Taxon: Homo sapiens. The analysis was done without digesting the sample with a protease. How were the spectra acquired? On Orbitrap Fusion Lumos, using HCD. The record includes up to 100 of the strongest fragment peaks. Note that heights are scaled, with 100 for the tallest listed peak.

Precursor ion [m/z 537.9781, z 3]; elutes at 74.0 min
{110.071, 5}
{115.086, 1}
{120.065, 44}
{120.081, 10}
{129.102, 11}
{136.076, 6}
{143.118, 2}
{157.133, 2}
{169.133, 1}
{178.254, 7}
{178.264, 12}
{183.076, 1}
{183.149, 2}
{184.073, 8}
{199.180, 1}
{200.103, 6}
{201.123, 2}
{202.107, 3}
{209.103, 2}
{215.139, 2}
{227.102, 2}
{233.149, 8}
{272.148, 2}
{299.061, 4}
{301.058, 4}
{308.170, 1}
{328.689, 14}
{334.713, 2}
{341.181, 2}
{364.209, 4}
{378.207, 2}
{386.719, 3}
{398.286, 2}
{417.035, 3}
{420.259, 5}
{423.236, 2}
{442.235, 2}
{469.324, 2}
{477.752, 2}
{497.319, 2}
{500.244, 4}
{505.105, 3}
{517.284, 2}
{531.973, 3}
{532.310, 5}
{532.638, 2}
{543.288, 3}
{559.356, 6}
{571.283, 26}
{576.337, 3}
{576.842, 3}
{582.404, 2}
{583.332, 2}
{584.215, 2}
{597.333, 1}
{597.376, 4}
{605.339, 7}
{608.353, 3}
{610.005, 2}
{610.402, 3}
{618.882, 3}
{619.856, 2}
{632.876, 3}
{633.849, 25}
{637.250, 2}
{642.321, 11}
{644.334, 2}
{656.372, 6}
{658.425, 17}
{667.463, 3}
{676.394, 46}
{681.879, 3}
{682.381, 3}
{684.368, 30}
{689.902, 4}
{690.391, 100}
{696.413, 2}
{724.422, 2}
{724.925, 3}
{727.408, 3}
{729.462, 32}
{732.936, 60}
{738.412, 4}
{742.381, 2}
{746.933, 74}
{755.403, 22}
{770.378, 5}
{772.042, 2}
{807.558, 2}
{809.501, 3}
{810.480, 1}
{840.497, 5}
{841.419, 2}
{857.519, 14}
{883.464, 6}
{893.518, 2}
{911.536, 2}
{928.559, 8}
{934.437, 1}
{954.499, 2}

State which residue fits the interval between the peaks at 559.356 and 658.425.
The difference is 99.069, which corresponds to valine (V), residue mass 99.068.

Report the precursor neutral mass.
It is 1610.912 Da, since (m/z − 1.00728) × 3 gives that value.

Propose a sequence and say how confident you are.
IDRDAIAQAVRGLIT
Confidence: 0.99

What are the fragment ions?
120.065 y1 +T, 233.149 y2 +I, 559.356 y5 +RGL, 658.425 y6 +V, 729.462 y7 +A, 857.519 y8 +Q, 928.559 y9 +A, 500.244 b4, 571.283 b5 +A, 684.368 b6 +I, 755.403 b7 +A, 378.207 b7(2+), 883.464 b8 +Q, 442.235 b8(2+), 954.499 b9 +A, 477.752 b9(2+), 605.339 b11(2+) +VR, 633.849 b12(2+) +G, 690.391 b13(2+) +L, 746.933 b14(2+) +I, 215.139 y2-18, 840.497 y8-17, 420.259 y8-18(2+), 911.536 y9-17, 681.879 b13-17(2+), 201.123 a2, 543.288 a5, 656.372 a6, 727.408 a7, 531.973 precursor-18(3+), 200.103 internal AQ, 682.381 b13-17(2+)+i

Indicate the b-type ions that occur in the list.
b4, b5, b6, b7, b8, b9, b11, b12, b13 and b14.

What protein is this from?
Transketolase (TKT, P29401), residues 607 to 621.